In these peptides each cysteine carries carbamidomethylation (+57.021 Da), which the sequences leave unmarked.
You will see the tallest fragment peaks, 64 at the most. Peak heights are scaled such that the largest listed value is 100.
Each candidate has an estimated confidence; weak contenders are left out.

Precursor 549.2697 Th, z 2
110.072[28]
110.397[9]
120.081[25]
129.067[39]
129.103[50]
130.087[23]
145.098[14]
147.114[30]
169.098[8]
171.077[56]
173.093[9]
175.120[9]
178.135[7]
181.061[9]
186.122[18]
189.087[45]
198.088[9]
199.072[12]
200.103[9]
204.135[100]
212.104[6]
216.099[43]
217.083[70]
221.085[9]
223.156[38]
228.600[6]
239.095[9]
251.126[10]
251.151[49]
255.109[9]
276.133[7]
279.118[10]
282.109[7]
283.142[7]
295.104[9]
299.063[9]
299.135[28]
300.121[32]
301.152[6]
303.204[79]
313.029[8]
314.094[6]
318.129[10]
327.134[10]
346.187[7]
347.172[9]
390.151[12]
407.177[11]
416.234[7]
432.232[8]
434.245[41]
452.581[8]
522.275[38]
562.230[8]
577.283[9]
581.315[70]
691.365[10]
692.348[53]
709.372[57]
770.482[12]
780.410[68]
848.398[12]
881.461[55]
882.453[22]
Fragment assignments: 147.11 = y1 +K | 204.14 = y2 +G | 303.20 = y3 +V | 434.25 = y4 +M | 581.32 = y5 +F | 709.37 = y6 +Q | 780.41 = y7 +A | 881.46 = y8 +T | 217.08 = b2 +TN(deam) | 318.13 = b3 +T | 129.10 = y1-H2O | 130.09 = y1-NH3 | 186.12 = y2-H2O | 416.23 = y4-H2O | 692.35 = y6-NH3 | 432.23 = y8-H2O²⁺ | 199.07 = b2-H2O | 300.12 = b3-H2O | 189.09 = a2 | 145.10 = int(TA-CO) | 173.09 = int(TA) | 200.10 = int(AQ) | 276.13 = int(QF) | 279.12 = int(FM) | 283.14 = int(TAQ-H2O) | 301.15 = int(TAQ) | 347.17 = int(AQF) | 407.18 = int(QFM) | 120.08 = imm. F
Call: TN(deam)TAQFMVGK (prob. 99%)
PTMs: deamidation on N2
Formula: C47H76N12O16S
Explained intensity: 62%
Cleavages seen: 8 of 9
Protein match: Polyphosphoinositide phosphatase (FIG4, Q92562)
Location: 493-502
Order not shown by the fragments: T1-N2

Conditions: The sample comes from Homo sapiens. The digest was prepared with trypsin. Peptide fragmentation: HCD.